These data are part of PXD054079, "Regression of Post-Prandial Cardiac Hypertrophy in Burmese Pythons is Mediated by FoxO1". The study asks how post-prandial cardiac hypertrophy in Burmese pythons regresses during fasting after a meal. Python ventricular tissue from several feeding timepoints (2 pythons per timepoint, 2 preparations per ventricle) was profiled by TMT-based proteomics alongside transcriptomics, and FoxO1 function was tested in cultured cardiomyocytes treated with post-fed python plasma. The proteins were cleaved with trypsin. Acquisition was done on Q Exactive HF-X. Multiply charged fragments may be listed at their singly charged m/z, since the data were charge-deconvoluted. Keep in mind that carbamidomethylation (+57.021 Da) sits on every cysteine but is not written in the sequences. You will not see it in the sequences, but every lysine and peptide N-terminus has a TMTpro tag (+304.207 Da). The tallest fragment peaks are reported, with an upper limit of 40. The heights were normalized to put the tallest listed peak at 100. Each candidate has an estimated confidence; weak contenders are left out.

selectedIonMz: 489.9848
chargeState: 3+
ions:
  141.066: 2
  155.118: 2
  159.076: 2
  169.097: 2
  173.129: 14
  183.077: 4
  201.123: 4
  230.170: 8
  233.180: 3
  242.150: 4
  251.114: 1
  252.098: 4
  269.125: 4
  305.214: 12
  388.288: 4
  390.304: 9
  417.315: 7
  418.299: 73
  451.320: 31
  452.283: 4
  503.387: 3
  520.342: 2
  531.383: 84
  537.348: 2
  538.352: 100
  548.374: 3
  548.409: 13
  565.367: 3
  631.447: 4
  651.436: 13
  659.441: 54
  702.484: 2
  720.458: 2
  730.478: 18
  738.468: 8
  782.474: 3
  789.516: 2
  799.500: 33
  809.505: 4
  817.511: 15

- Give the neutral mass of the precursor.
  1466.933 Da, i.e. (m/z − 1.00728) × 3.

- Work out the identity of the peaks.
  538.352,y2
531.383,b2
418.299,b1
659.441,b3
799.500,b5-H2O
451.320,y1
730.478,b4
817.511,b5
173.129,internal SI-CO
651.436,y3
305.214,whole tag
390.304,a1
738.468,y4
201.123,internal SI
242.150,internal LQ
631.447,a3
809.505,y5
503.387,a2
520.342,y2-H2O
789.516,a5
159.076,internal AS
141.066,internal AS-H2O
720.458,y4-H2O
702.484,a4

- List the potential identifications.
  LLQASISK
Estimated probability: 99%